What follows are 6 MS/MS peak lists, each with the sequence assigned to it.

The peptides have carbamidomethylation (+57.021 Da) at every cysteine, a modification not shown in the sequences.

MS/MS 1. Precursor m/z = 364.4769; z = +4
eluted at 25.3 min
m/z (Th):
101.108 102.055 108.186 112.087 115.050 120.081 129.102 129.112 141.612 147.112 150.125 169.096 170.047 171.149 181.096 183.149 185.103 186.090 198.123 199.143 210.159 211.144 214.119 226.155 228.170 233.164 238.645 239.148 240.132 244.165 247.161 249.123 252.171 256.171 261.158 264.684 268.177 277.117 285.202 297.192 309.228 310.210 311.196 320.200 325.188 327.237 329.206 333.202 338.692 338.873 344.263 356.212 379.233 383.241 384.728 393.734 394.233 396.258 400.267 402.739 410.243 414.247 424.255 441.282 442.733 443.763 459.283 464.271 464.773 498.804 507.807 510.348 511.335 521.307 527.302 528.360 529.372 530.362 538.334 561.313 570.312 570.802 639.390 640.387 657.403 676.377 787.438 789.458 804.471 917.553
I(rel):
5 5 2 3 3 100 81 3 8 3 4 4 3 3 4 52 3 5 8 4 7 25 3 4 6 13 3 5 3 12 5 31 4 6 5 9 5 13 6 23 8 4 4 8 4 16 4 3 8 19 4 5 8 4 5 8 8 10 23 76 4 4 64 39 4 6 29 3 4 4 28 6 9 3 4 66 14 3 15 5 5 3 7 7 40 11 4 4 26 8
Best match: KVVNPLFEKRPK
Certainty: very strong
Matched peaks:
a1+	101.11
E immonium	102.06
R-NH3 immonium	112.09
F immonium	120.08
y1-H2O+	129.10
R immonium	129.11
y1+	147.11
int VV-CO	171.15
int VV	199.14
b2-H2O+	210.16
b2-NH3+	211.14
int VN	214.12
y2-H2O+	226.16
b2+	228.17
y2+	244.17
int FE-CO	249.12
y4-NH3++	256.17
b5-NH3++	261.16
y4++	264.68
int FE	277.12
int KR	285.20
b3-H2O+	309.23
b3-NH3+	310.21
y5-H2O++	320.20
int NPL	325.19
b3+	327.24
y5++	329.21
y8+++	338.87
y3-NH3+	383.24
y6-H2O++	393.73
y3+	400.27
y6++	402.74
int EKR	414.25
b4-NH3+	424.26
b4+	441.28
y7++	459.28
b8++	464.27
y8-H2O++	498.80
y8++	507.81
y4-H2O+	510.35
y4-NH3+	511.34
b5-NH3+	521.31
y4+	528.36
b5+	538.33
int FEKR	561.31
y5-H2O+	639.39
y5+	657.40
y6-NH3+	787.44
y6+	804.47
y7+	917.55

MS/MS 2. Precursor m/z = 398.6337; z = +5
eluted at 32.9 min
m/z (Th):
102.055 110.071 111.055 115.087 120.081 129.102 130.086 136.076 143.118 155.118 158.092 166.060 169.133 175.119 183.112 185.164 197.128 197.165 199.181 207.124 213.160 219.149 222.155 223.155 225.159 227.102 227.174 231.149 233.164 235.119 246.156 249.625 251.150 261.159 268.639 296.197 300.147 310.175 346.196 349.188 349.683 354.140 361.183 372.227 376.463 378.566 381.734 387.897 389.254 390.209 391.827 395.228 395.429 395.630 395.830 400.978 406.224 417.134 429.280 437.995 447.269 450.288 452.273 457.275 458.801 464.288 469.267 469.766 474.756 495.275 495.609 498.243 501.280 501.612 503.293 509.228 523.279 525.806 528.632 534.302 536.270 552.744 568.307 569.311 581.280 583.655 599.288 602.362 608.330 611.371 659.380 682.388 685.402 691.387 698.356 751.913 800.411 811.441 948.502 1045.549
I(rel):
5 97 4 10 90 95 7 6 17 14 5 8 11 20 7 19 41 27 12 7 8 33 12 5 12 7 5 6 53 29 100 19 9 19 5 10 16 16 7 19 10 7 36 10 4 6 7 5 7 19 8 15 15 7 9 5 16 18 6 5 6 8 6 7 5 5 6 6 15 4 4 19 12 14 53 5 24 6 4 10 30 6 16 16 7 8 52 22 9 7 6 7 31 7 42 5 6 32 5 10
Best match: KIFVGTKGIPHLVTHDAR
Certainty: very strong
Matched peaks:
H immonium	110.07
F immonium	120.08
y1-NH3+	158.09
y1+	175.12
int LV-CO	185.16
int PH-CO	207.12
int LV	213.16
int HL-CO	223.16
b2-NH3+	225.16
int IF-CO	233.16
int PH	235.12
y2+	246.16
y4++	249.63
int HL	251.15
int IF	261.16
y5++	300.15
y9+++	349.19
y6++	349.68
int THD	354.14
y3+	361.18
b3-NH3+	372.23
b3+	389.25
p-NH3^5	395.23
p-NH3^5 iso1	395.43
p-NH3^5 iso2	395.63
p-NH3^5 iso3	395.83
y7++	406.22
int PHLV	447.27
b13+++	464.29
y8++	474.76
y4+	498.24
y14+++	501.28
y14+++ iso1	501.61
y9++	523.28
y15+++	534.30
y5-H2O+	581.28
y5+	599.29
y11++	608.33
y6+	698.36
y7+	811.44
y8+	948.50
y9+	1045.55

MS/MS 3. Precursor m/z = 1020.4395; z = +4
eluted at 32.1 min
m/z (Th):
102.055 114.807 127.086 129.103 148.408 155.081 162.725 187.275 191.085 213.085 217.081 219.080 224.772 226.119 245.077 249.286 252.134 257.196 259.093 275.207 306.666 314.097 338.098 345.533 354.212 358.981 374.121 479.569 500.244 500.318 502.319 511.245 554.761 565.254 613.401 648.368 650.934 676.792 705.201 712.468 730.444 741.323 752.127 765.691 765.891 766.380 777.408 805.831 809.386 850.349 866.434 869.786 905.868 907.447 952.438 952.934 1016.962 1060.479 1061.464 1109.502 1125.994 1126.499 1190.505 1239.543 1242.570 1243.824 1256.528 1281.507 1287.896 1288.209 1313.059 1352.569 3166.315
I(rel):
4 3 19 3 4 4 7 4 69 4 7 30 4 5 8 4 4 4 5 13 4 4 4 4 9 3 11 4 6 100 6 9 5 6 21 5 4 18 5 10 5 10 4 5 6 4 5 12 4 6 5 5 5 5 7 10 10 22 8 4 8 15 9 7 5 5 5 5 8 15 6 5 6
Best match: M[Oxidation]APPPKEVEEDSEDEEMSEDEEDDSSGEEVVIPQKK
Certainty: strong
Matched peaks:
E immonium	102.06
y1-H2O+	129.10
b2-CH4SO+	155.08
a2+	191.09
int SE	217.08
b2+	219.08
int PQ	226.12
int ED	245.08
b3-CH4SO+	252.13
y2-H2O+	257.20
int EE	259.09
y2+	275.21
int PQK	354.21
int EED	374.12
y4+	500.32
y5+	613.40
int PPPKEV	648.37
y6+	712.47
y14++	765.89
b15++	850.35
b8+	866.43
b16-H2O++	905.87
y17++	952.44
y17++ iso1	952.93
y18++	1016.96
y19++	1060.48
y20++	1125.99
y20++ iso1	1126.50
y21++	1190.51
b11+	1239.54

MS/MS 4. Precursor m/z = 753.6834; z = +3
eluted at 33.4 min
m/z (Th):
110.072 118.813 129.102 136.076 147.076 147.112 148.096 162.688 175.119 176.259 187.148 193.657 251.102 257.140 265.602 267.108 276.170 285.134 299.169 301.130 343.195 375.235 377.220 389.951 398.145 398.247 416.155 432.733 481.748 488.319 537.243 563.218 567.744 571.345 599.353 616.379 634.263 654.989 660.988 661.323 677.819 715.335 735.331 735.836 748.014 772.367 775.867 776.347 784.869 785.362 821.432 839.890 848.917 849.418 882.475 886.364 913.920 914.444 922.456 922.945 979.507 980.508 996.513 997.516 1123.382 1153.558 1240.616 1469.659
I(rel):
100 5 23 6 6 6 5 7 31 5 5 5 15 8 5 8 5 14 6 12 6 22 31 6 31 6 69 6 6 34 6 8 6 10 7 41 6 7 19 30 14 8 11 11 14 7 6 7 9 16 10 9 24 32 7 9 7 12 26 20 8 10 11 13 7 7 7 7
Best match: DYHFKVDNDENEHQLSLR
Certainty: very strong
Matched peaks:
H immonium	110.07
Y immonium	136.08
y1+	175.12
a2+	251.10
int HF-CO	257.14
int EH	267.11
int FK	276.17
int HF	285.13
int YH	301.13
int KVD	343.20
y3+	375.24
y6++	377.22
b3-H2O+	398.15
b3+	416.16
y7-H2O++	432.73
y4+	488.32
b4+	563.22
b9++	567.74
y5-NH3+	599.35
y5+	616.38
y16+++	660.99
y16+++ iso1	661.32
y11++	677.82
y12++	735.33
y12++ iso1	735.84
p-NH3+++	748.01
b6-H2O+	772.37
y13-H2O++	775.87
y13-NH3++	776.35
y13++	784.87
y14++	848.92
y14++ iso1	849.42
y7+	882.48
b14++	886.36
y15-NH3++	913.92
y15++	922.46
y8-NH3+	979.51
y8+	996.51
y8+ iso1	997.52
y12+	1469.66

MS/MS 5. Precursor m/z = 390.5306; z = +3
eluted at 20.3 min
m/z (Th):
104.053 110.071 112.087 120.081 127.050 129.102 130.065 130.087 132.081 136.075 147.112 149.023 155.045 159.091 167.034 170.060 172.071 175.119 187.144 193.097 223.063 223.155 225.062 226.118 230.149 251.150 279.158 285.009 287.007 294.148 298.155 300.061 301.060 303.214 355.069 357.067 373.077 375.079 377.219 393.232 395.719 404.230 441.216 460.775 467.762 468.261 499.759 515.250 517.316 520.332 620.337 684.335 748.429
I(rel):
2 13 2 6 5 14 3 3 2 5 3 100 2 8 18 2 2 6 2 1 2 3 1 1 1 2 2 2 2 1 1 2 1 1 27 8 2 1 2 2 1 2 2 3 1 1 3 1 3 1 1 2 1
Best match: GNWKDKFM[Oxidation]K
Certainty: strong
Matched peaks:
M immonium	104.05
F immonium	120.08
y1-H2O+	129.10
y1-NH3+	130.09
y1+	147.11
b2-NH3+	155.05
W immonium	159.09
b2+	172.07
y2-CH4SO+	230.15
y2+	294.15
y3-CH4SO+	377.22
y3+	441.22
y7-CH4SO++	467.76
y7++	499.76
y5-CH4SO+	620.34
y5+	684.34
y6-CH4SO+	748.43

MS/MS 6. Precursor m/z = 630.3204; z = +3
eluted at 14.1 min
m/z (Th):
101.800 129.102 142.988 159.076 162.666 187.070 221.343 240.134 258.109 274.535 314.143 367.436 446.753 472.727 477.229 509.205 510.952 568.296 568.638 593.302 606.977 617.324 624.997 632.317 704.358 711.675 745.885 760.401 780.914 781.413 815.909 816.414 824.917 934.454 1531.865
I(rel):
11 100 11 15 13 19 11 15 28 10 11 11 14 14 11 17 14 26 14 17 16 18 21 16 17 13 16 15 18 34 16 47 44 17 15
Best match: ADAAANQGKKTESASVQGR
Certainty: strong
Matched peaks:
a2+	159.08
b2+	187.07
b3+	258.11
int ANQ	314.14
y17+++	568.30
b12++	593.30
y6+	617.32
y7+	704.36
y15++	780.91
y15++ iso1	781.41
y16++	816.41
y9+	934.45

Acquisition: The biological material was derived from Homo sapiens. Experimental condition: treatment: untreated. Protease used: trypsin. Instrument used: Orbitrap Exploris 240. Fragmentation used: HCD.